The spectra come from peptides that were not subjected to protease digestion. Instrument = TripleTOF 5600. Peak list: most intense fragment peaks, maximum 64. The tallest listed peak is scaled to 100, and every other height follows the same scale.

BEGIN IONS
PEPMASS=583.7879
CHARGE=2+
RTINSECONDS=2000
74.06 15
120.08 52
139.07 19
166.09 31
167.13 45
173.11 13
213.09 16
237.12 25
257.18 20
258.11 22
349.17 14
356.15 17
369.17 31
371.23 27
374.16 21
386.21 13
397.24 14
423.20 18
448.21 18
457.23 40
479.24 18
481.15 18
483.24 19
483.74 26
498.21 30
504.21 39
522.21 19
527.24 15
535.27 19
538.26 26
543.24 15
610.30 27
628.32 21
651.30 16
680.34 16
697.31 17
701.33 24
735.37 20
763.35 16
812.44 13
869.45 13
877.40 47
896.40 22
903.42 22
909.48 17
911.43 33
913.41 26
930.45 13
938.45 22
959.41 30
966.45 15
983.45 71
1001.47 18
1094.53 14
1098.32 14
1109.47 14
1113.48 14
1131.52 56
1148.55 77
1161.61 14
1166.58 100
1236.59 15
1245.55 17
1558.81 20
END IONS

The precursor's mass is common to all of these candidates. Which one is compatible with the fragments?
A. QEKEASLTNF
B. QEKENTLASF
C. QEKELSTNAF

C

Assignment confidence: confident
Interpreted peaks:
  120.08 F immonium
  457.23 b8-NH3++
  369.17 b3-NH3
  166.09 y1
  498.21 b4-NH3
  237.12 y2
  258.11 b2
  522.21 y5-NH3
  909.48 y8
  763.35 y7-H2O
  386.21 b3
  930.45 b8